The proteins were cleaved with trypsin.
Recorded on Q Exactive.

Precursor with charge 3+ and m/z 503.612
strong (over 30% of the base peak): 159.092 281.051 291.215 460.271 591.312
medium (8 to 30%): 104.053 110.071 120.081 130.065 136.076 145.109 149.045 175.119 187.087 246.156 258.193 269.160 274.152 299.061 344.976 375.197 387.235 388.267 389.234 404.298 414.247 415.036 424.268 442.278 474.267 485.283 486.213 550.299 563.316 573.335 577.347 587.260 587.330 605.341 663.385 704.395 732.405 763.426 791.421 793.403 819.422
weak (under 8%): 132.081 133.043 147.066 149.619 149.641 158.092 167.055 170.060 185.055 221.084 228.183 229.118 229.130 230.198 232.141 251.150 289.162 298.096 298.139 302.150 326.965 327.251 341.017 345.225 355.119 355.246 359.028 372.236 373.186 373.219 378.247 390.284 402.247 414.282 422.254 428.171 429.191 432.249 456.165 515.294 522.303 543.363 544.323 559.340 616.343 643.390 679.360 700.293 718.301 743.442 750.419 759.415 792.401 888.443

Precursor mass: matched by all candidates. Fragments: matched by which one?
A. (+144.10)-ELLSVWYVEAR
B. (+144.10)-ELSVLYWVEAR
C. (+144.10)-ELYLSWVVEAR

Choice C, (+144.10)-ELYLSWVVEAR.

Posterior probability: 0.99
Ion assignments: 175.119 is y1; 246.156 is y2; 375.197 is y3; 474.267 is y4; 573.335 is y5; 759.415 is y6; 274.152 is b1; 387.235 is b2; 550.299 is b3; 663.385 is b4; 750.419 is b5; 158.092 is y1-NH3; 229.130 is y2-NH3; 732.405 is b5-H2O; 522.303 is a3; 373.186 is int. SWV; 136.076 is immonium Y; 159.092 is immonium W; 145.109 is intact tag